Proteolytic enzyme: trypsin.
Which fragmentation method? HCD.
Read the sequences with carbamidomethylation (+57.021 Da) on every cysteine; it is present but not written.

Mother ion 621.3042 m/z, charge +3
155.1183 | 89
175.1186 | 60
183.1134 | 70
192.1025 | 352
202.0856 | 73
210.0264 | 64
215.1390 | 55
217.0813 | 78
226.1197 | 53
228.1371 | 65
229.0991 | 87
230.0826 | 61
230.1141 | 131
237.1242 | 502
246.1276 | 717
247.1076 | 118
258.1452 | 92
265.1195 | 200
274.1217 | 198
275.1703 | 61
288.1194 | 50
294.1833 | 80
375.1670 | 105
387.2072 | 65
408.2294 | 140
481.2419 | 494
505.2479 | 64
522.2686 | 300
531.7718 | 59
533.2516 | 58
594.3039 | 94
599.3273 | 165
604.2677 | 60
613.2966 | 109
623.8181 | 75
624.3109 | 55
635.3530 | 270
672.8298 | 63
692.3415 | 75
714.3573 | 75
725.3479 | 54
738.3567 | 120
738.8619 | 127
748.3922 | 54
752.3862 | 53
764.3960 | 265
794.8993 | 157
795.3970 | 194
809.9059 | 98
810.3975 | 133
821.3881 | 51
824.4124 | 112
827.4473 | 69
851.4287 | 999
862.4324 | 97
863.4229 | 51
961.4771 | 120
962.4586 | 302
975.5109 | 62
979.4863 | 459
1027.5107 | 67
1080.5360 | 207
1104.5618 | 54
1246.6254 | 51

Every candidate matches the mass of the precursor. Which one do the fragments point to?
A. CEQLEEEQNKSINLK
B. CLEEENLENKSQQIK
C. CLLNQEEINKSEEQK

C, peptide CLLNQEEINKSEEQK. Totals of matched b and y ions: 1 for A, 3 for B and 11 for C.

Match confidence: 0.99
Fragment assignments:
246.1276 a2
258.1452 y2-NH3
274.1217 b2
275.1703 y2
387.2072 b3
533.2516 y4
613.2966 b10-NH3^2
672.8298 y11-NH3^2
738.3567 y12^2
738.8619 y12^2+i
748.3922 y6
794.8993 y13^2
795.3970 y13^2+i
851.4287 y14^2
862.4324 y7
975.5109 y8
1104.5618 y9